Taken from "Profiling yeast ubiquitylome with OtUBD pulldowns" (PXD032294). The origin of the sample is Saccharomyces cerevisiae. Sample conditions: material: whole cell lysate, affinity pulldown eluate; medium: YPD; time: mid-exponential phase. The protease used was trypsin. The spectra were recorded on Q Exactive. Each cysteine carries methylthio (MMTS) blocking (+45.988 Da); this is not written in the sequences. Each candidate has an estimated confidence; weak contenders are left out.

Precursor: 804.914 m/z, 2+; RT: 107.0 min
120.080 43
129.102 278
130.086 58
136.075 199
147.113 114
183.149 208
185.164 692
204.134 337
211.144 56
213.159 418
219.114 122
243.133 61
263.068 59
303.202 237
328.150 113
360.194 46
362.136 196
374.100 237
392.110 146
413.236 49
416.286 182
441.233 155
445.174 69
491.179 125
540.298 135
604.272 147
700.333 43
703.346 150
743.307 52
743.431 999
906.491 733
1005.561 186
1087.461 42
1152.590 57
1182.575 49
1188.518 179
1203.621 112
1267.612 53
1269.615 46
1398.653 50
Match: unassigned